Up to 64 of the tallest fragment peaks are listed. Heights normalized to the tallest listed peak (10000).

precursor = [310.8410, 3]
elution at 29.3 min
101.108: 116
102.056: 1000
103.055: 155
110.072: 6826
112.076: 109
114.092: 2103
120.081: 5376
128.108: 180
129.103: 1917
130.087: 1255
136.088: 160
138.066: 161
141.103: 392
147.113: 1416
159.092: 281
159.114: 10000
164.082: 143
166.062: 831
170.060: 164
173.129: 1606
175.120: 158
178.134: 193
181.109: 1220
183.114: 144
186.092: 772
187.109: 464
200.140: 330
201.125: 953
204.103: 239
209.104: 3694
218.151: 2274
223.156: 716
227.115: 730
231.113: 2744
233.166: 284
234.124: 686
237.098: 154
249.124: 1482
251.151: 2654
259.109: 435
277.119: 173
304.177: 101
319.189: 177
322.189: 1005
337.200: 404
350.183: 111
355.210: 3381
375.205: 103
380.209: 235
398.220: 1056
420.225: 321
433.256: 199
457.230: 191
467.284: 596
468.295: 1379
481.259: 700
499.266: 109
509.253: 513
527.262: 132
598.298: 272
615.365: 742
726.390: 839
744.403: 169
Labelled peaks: 147.113 (y1 +K) | 218.151 (y2 +A) | 355.210 (y3 +H) | 468.295 (y4 +L) | 615.365 (y5 +F) | 744.403 (y6 +E) | 187.109 (b2 +SV) | 129.103 (y1-18) | 130.087 (y1-17) | 200.140 (y2-18) | 201.125 (y2-17) | 337.200 (y3-18) | 726.390 (y6-18) | 159.114 (a2) | 181.109 (internal-HA-28) | 209.104 (internal-HA) | 223.156 (internal-LH-28) | 249.124 (internal-EF-28) | 251.151 (internal-LH) | 259.109 (internal-EF-18) | 277.119 (internal-EF) | 322.189 (internal-LHA) | 398.220 (internal-FLH) | 527.262 (internal-EFLH) | 101.108 (imm K) | 102.056 (imm E) | 110.072 (imm H) | 120.081 (imm F)
Possible peptides:
* SVEFLHAK (confidence 99%)
Elemental formula: C43H67N11O12
Matched intensity: 76%
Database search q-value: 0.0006
Protein match: Leucine-rich repeat domain-containing protein (HMPREF9195_01438, A0AA87NLN1)

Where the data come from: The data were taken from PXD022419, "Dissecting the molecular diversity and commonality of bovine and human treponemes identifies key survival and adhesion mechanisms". The proteins had been digested by trypsin. The instrument used was Q Exactive.